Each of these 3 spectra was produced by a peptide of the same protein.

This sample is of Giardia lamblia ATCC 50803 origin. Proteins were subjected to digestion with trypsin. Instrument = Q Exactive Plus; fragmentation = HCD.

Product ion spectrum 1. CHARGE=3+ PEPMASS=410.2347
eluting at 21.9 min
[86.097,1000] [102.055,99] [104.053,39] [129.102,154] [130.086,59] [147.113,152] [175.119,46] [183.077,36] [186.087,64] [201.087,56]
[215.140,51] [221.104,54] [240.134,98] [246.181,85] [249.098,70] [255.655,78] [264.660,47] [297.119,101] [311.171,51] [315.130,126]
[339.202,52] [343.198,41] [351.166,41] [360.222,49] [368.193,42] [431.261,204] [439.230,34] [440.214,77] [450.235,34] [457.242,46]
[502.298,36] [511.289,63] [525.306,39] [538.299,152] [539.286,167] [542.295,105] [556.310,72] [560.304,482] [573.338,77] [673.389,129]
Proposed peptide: QKAEVIEANVK
Assignment confidence: very strong, 99%
Also possible: -
Fragment ions: {"147.113": "y1", "246.181": "y2", "360.222": "y3", "431.261": "y4", "560.304": "y5", "673.389": "y6", "457.242": "b4", "556.310": "b5", "129.102": "y1-H2O", "130.086": "y1-NH3", "343.198": "y3-NH3", "542.295": "y5-H2O", "240.134": "b2-NH3", "311.171": "b3-NH3", "439.230": "b4-H2O", "440.214": "b4-NH3", "538.299": "b5-H2O", "539.286": "b5-NH3", "183.077": "internal-AE-H2O", "186.087": "internal-AN", "201.087": "internal-AE", "297.119": "internal-EAN-H2O", "315.130": "internal-EAN", "86.097": "L/I immonium", "102.055": "E immonium"}

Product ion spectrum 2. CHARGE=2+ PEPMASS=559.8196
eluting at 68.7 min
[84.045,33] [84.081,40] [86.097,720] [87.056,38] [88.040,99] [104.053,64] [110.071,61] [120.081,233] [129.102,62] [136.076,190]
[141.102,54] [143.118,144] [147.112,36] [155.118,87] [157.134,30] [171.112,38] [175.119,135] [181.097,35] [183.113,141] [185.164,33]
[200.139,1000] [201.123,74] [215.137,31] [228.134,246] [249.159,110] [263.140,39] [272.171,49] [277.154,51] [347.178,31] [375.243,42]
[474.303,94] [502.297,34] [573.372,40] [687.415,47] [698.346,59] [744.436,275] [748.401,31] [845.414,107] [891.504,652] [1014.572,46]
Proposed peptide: NIFGNVVTVR
Assignment confidence: very strong, 99%
Also possible: -
Fragment ions: {"175.119": "y1", "474.303": "y4", "573.372": "y5", "687.415": "y6", "744.436": "y7", "891.504": "y8", "228.134": "b2", "87.056": "a1", "200.139": "a2", "183.113": "internal-VT-H2O", "201.123": "internal-VT", "86.097": "L/I immonium", "120.081": "F immonium"}

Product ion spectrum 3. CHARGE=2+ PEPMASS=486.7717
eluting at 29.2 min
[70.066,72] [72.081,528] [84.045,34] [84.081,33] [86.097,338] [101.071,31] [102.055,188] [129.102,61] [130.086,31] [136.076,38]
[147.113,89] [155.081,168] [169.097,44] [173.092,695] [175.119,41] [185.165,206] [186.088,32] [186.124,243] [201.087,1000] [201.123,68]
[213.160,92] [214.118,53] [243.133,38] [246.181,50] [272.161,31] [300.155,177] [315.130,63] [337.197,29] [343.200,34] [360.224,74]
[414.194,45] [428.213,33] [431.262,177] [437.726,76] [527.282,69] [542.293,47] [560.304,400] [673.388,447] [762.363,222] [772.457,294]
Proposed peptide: AEVIEANVK
Assignment confidence: very strong, 99%
Also possible: -
Fragment ions: {"147.113": "y1", "246.181": "y2", "360.224": "y3", "431.262": "y4", "560.304": "y5", "673.388": "y6", "337.197": "y6++", "772.457": "y7", "201.087": "b2", "300.155": "b3", "129.102": "y1-H2O", "130.086": "y1-NH3", "343.200": "y3-NH3", "542.293": "y5-H2O", "173.092": "a2", "272.161": "a3", "185.165": "internal-VI-CO", "186.088": "internal-AN", "186.124": "internal-NV-CO", "213.160": "internal-VI", "214.118": "internal-NV", "243.133": "internal-IE", "315.130": "internal-EAN", "428.213": "internal-IEAN", "72.081": "V immonium", "84.045": "E-H2O immonium", "84.081": "K-NH3 immonium", "86.097": "L/I immonium", "102.055": "E immonium"}

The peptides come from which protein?
pyruvate dehydrogenase (NADP(+)) (GL50803_00114609, E2RTZ1, Giardia intestinalis).

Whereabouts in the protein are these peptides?
NIFGNVVTVR (55-64), QKAEVIEANVK (619-629), AEVIEANVK (621-629).

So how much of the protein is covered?
21/1253 residues (2%).